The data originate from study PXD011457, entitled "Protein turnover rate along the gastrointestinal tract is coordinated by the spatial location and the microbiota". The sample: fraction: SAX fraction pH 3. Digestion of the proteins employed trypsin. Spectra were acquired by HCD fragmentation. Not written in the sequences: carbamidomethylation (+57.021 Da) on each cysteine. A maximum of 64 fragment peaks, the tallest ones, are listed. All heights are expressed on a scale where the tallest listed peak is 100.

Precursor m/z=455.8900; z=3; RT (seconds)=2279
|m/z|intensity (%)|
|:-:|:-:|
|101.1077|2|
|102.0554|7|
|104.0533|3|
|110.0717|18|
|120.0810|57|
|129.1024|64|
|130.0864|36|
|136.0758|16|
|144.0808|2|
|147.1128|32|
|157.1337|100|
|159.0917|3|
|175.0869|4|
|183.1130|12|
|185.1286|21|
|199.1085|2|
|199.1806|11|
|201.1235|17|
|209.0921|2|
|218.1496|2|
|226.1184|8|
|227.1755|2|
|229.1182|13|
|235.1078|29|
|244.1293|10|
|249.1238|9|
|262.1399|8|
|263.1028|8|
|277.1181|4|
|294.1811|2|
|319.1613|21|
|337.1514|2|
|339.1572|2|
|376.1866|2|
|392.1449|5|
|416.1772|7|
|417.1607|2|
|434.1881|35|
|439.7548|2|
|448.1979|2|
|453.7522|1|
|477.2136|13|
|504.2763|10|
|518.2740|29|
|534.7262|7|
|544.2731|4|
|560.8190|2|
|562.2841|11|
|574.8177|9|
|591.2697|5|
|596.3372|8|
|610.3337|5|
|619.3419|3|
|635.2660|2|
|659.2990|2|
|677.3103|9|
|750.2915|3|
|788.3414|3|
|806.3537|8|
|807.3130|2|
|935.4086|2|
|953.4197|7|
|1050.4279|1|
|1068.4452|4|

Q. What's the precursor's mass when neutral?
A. In daltons, 1364.648, from (m/z − 1.00728) × 3.

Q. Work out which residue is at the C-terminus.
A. Lysine, written K.

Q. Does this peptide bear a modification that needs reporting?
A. Yes, this peptide carries deamidation on N9.

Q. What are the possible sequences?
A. ALLDFEDKN(deam)GDK (99%)

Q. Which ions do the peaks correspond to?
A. 147.1128 is y1 | 262.1399 is y2 | 319.1613 is y3 | 434.1881 is y4 | 562.2841 is y5 | 677.3103 is y6 | 339.1572 is y6^2 | 806.3537 is y7 | 953.4197 is y8 | 477.2136 is y8^2 | 1068.4452 is y9 | 534.7262 is y9^2 | 591.2697 is y10^2 | 185.1286 is b2 | 129.1024 is y1-18 | 130.0864 is y1-17 | 244.1293 is y2-18 | 416.1772 is y4-18 | 417.1607 is y4-17 | 544.2731 is y5-18 | 659.2990 is y6-18 | 788.3414 is y7-18 | 935.4086 is y8-18 | 1050.4279 is y9-18 | 157.1337 is a2 | 199.1806 is int. LL-28 | 201.1235 is int. LD-28 | 227.1755 is int. LL | 229.1182 is int. LD | 235.1078 is int. DF-28 | 249.1238 is int. FE-28 | 263.1028 is int. DF | 277.1181 is int. FE | 376.1866 is int. LDF | 392.1449 is int. DFE | 101.1077 is K immonium | 102.0554 is E immonium | 120.0810 is F immonium

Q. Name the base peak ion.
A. The signal at m/z 157.1337 corresponds to a2, namely the first 2 residues (AL), charge 1+, minus CO.

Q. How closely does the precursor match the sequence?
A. From the calculated m/z, 455.8893, an error of +1.6 ppm follows.

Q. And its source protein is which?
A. Major vault protein (Mvp, Q9EQK5), residues 125 to 136.